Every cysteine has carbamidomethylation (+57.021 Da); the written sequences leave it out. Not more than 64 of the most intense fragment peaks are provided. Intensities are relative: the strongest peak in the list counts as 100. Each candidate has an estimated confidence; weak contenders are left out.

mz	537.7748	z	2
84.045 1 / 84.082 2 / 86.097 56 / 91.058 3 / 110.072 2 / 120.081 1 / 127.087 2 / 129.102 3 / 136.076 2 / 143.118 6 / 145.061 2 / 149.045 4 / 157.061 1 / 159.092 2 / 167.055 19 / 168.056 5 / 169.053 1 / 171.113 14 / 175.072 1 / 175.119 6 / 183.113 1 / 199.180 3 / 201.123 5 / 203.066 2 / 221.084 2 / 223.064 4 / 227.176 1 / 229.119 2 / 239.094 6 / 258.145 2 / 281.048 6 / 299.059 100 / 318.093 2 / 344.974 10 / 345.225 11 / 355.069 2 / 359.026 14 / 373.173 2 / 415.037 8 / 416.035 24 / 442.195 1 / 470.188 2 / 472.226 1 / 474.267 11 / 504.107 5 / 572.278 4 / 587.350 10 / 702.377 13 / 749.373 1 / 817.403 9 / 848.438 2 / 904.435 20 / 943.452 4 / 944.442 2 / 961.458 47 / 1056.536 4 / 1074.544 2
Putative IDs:
* LGSDDLEGLR - 99%
Modifications: none | Molecular formula: C44H75N13O18 | Monoisotopic mass: 1073.5353 Da | Error: -0.2 ppm | Bond coverage: 8 of 9 | Measured neutral mass: 1073.535 Da | Stretches of unproven order: G8-L9
Identified fragments: immonium E-H2O 84.045, immonium L/I 86.097, a2 143.118, internal GS 145.061, b2 171.113, internal SD-CO 175.072, y1 175.119, internal DL-CO 201.123, internal SD 203.066, internal DL 229.119, b3 258.145, internal SDD 318.093, y3 345.225, b4 373.173, b5-H2O 470.188, y9-H2O 2+ 472.226, y4 474.267, y5 587.350, y6 702.377, y7 817.403, y8 904.435, y9-H2O 943.452, y9 961.458, p 1074.544

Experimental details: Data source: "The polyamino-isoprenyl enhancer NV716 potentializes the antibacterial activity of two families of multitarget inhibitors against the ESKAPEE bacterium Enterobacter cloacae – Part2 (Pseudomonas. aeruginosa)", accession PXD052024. The sample material stems from Pseudomonas aeruginosa BWHPSA046. Sample conditions: strain: PAO1; material: total cell lysate; extract: streptavidin enrichment of desthiobiotin-clicked proteins. The proteins had been digested by trypsin. Note that the instrument was Q Exactive Plus. Fragments with a clear isotope pattern were recalculated as singly charged ions.